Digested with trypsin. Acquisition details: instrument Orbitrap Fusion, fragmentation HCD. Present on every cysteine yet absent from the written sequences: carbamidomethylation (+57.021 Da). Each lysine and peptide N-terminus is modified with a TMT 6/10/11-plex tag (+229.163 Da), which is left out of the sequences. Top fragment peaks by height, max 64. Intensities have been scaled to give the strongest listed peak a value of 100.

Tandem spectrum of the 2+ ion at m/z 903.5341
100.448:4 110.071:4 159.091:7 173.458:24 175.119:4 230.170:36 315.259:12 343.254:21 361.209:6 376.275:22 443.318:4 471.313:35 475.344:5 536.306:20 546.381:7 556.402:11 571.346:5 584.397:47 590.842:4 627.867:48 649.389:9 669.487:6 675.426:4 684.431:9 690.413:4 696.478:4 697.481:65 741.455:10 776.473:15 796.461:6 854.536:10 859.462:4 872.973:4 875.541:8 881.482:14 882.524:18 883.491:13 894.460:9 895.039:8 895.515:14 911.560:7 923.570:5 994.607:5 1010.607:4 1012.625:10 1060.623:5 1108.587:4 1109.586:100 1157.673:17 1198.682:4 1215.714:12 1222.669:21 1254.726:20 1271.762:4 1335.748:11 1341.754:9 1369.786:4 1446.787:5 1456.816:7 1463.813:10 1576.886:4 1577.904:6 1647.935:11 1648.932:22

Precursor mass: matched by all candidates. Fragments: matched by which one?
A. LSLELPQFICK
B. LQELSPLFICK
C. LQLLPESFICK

C

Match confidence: 0.99
Labelled peaks: [(230.170, "tag ion"), (315.259, "a(1)"), (343.254, "b(1)"), (376.275, "y(1)"), (443.318, "a(2)"), (471.313, "b(2)"), (536.306, "y(2)"), (556.402, "a(3)"), (584.397, "b(3)"), (649.389, "y(3)"), (669.487, "a(4)"), (697.481, "b(4)"), (796.461, "y(4)"), (883.491, "y(5)"), (923.570, "b(6)"), (1010.607, "b(7)"), (1109.586, "y(7)"), (1157.673, "b(8)"), (1222.669, "y(8)"), (1335.748, "y(9)"), (1446.787, "y(10)-NH3"), (1463.813, "y(10)")]